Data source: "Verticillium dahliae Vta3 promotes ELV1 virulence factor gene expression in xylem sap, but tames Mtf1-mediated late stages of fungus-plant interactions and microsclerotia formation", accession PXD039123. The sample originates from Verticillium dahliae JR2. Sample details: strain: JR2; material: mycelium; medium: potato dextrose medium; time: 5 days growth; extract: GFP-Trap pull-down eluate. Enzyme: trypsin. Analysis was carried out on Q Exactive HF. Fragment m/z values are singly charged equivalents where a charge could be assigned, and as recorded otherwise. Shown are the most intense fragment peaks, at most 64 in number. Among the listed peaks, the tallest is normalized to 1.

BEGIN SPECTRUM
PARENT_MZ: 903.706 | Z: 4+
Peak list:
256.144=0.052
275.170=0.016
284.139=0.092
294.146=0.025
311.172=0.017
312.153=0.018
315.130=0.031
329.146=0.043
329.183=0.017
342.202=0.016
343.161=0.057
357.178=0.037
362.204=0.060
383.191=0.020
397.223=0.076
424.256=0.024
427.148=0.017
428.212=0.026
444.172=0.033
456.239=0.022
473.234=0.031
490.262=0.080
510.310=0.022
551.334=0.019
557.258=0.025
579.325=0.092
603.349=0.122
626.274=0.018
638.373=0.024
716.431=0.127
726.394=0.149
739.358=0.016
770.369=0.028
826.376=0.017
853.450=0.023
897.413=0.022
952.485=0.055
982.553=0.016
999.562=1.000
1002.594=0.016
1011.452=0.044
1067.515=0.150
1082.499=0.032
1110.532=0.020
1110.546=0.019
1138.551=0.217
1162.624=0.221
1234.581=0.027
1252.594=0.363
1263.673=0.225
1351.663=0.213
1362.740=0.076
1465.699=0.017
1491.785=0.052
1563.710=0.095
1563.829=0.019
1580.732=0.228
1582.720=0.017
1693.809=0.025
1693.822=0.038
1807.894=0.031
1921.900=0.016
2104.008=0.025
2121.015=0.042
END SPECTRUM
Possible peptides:
- [+57.0215]-LASLHFPEDANVNDILDQAEVTYPWLLQSGAK | 70%
Measured neutral mass: 3610.795 Da
Fragment matches: y(9) at 999.562, b(11) at 1252.594, b(14) at 1580.732, y(11) at 1263.673, y(10) at 1162.624, b(10) at 1138.551, b(12) at 1351.663, b(9) at 1067.515, b(6) at 726.394, y(7) at 716.431, y(6) at 603.349, b(14)-NH3 at 1563.710, b(5) at 579.325, internal PW at 284.139, y(5) at 490.262, internal PWL at 397.223, y(12) at 1362.740, y(4) at 362.204, internal NDI at 343.161, b(8) at 952.485, internal PW-CO at 256.144, y(13) at 1491.785, internal VND at 329.146, b(19) at 2121.015, b(15) at 1693.822, internal LDQ at 357.178, internal DQAE at 444.172, internal DQA at 315.130, y(5)-NH3 at 473.234, b(11)-H2O at 1234.581, internal LDQA at 428.212, b(19)-NH3 at 2104.008, b(4)-H2O at 424.256, internal PWLL at 510.310, internal PEDANV at 626.274, b(3)-H2O at 311.172, b(3) at 329.183, b(13) at 1465.699, internal DIL at 342.202, y(3) at 275.170